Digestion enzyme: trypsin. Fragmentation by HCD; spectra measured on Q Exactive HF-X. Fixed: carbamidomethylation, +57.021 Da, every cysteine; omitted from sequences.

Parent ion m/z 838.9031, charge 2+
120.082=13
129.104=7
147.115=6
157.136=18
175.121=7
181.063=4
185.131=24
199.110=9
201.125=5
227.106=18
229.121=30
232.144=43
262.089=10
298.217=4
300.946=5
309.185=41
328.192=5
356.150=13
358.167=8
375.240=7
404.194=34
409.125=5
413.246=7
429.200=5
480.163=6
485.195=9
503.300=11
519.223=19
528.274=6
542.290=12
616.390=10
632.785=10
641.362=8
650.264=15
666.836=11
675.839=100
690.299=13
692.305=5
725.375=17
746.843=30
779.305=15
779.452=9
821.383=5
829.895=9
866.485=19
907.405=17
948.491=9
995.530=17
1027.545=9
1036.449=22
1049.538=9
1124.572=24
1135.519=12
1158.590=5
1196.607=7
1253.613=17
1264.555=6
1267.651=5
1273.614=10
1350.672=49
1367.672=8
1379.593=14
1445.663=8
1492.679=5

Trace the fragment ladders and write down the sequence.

Precursor m/z 838.9031, charge 2+, neutral mass 1675.792 Da.

y ions: C-terminus first, starting mass water plus a proton (19.018):
y1 175.121: +156.103 = R
y2 232.144: +57.023 = G
y4 404.194: +172.050 = a mass that would fit D + G
y5 519.223: +115.029 = a mass that would fit D
y6 650.264: +131.041 = M
y7 779.305: +129.041 = E
y8 907.405: +128.100 = K
y9 1036.449: +129.044 = E
y10 1135.519: +99.070 = V
y11 1264.555: +129.036 = E
y12 1379.593: +115.038 = D
y13 1492.679: +113.086 = L/I
From the final y ion to the whole peptide (MH+): 184.12 = a mass that would fit A + L/I

b ions read from the N-terminal end; the starting point is a proton (1.007):
b2 185.131: +184.124 = a mass that would fit A + L/I
b3 298.217: +113.086 = L/I
b4 413.246: +115.029 = D
b5 542.290: +129.044 = E
b6 641.362: +99.072 = V
b(n) 1027.545: +386.183 = a gap, left open
b(n) 1158.590: +131.045 = M
b(n) 1273.614: +115.024 = a mass that would fit D
b(n) 1445.663: +172.049 = a mass that would fit D + G
Gap between the last b ion and the whole peptide (MH+, less water): 213.13 = a mass that would fit G + R, or N + V

That gives <gap 184.124>LDEVEKEM<gap 115.024><gap 172.049>GR; these steps do not settle the rest. Mass does not tell L from I, so L stands for either.

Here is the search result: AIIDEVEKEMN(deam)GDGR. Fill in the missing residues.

- AI: calculated 184.121, observed 184.124
- N(deam): calculated 115.027, observed 115.024
- GD: calculated 172.048, observed 172.049
Calculated mass 1675.772 Da; observed 1675.792 Da.

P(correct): 99%
Ion assignments: [(175.121, "y1"), (232.144, "y2"), (404.194, "y4"), (519.223, "y5"), (650.264, "y6"), (779.305, "y7"), (907.405, "y8"), (1036.449, "y9"), (1135.519, "y10"), (1264.555, "y11"), (632.785, "y11²⁺"), (1379.593, "y12"), (690.299, "y12²⁺"), (1492.679, "y13"), (746.843, "y13²⁺"), (185.131, "b2"), (298.217, "b3"), (413.246, "b4"), (542.290, "b5"), (641.362, "b6"), (1027.545, "b9"), (1158.590, "b10"), (1273.614, "b11"), (1445.663, "b13"), (157.136, "a2"), (829.895, "prec-H2O²⁺"), (201.125, "ID-CO internal"), (229.121, "ID internal"), (358.167, "IDE internal")]